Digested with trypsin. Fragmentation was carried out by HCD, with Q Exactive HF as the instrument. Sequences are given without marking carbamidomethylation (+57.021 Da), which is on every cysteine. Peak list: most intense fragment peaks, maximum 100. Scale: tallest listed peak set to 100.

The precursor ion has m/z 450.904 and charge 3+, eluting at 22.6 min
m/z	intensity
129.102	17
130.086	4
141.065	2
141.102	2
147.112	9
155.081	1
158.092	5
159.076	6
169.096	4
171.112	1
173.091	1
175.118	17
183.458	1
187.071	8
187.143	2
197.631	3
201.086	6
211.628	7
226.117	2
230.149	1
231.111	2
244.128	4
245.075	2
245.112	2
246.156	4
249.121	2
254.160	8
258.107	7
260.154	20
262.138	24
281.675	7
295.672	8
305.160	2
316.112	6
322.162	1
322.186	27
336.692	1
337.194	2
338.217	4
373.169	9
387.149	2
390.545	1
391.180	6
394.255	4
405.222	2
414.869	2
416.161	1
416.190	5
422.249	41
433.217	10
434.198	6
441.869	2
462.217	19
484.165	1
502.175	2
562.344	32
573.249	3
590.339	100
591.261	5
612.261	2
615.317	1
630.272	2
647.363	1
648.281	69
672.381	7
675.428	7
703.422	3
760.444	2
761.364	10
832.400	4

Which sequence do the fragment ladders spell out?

The precursor at m/z 450.904, charge 3+, has a neutral mass of 1349.690 Da.

The y series is read from the C-terminus and starts from water plus a proton (19.018):
y1 147.112: +128.094 = K
y2 262.138: +115.026 = D
y3 391.180: +129.042 = E
y4 462.217: +71.037 = A
y5 591.261: +129.044 = E
y6 648.281: +57.020 = G
y7 761.364: +113.083 = L/I
y8 832.400: +71.036 = A
From the final y ion to the whole peptide (MH+): 518.30 = a gap (residues unknown)

b series, N-terminal end first, starting from the mass of a proton (1.007):
b2 254.160: +253.153 = a gap (could be P + R, in either order)
b4 422.249: +168.089 = a gap (could be A + P, in either order)
b6 590.339: +168.090 = a gap (could be A + P, in either order)
b7 703.422: +113.083 = L/I
b8 760.444: +57.022 = G

From b 422.249, y 832.400 and the neutral mass: 97.06 = P

The steps fix [253.153 Da][168.089 Da]PALGEAEDK, where a mass stands for residues that they leave open. I and L are not distinguished.

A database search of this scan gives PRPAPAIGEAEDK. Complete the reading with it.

The gap of 253.153 is PR, calculated 253.154.
The gap of 168.089 is PA, calculated 168.090.
Whole peptide: calculated 1349.694 Da, measured 1349.690.

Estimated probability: 99%
Fragment assignments: 129.102 y1-H2O, 130.086 y1-NH3, 141.102 internal PA-CO, 147.112 y1, 159.076 internal GE-CO, 169.096 internal PA, 171.112 internal IG, 173.091 internal EA-CO, 187.071 internal GE, 201.086 internal EA, 211.628 b4^2, 244.128 y2-H2O, 245.075 internal ED, 245.112 y2-NH3, 254.160 b2, 258.107 internal GEA, 260.154 b5^2, 262.138 y2, 295.672 b6^2, 316.112 internal AED, 373.169 y3-H2O, 387.149 internal GEAE, 391.180 y3, 394.255 a4, 405.222 b4-NH3, 422.249 b4, 462.217 y4, 562.344 a6, 573.249 y5-H2O, 590.339 b6, 591.261 y5, 630.272 y6-H2O, 648.281 y6, 675.428 a7, 703.422 b7, 760.444 b8, 761.364 y7, 832.400 y8